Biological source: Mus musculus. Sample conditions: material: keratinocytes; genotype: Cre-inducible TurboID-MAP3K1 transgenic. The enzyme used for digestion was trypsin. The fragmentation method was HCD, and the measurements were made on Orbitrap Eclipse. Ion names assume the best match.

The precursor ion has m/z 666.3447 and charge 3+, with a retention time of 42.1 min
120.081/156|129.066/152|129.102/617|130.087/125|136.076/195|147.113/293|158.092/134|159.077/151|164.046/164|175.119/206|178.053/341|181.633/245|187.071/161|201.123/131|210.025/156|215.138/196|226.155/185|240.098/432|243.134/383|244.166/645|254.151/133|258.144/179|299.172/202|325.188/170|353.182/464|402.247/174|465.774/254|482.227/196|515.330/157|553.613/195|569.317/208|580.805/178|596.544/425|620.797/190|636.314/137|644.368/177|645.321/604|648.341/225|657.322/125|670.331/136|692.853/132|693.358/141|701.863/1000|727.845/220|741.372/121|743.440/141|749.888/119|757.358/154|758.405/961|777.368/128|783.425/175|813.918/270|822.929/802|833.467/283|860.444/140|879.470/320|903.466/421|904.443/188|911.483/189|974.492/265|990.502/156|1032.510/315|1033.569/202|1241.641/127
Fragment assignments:
y(1): 147.113
y(7)(2+): 465.774
y(9)(2+): 580.805
y(10)(2+): 645.321
y(11)(2+): 701.863
y(12)(2+): 758.405
y(13)(2+): 822.929
y(14)(2+): 879.470
b(2): 240.098
b(3): 353.182
b(4): 482.227
y(1)-H2O: 129.102
y(1)-NH3: 130.087
y(2)-NH3: 258.144
y(10)-H2O(2+): 636.314
y(11)-H2O(2+): 692.853
y(11)-NH3(2+): 693.358
y(12)-NH3(2+): 749.888
y(13)-H2O(2+): 813.918
a(3): 325.188
int(LE-CO): 215.138
int(LE): 243.134
Proposed peptide: [Gln->pyro-Glu]-QQLELLEDDKRELEQK
Estimated confidence: almost certain, 99%
Chemical formula: C85H141N23O32
Theoretical neutral mass: 1996.0113 Da
Share of listed intensity explained: 48%
Bonds covered: 8 of 15
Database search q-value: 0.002
Taxon: Mus musculus
Precursor neutral mass: 1996.012 Da
Order not shown by the fragments: Q1-Q2, K10-Q15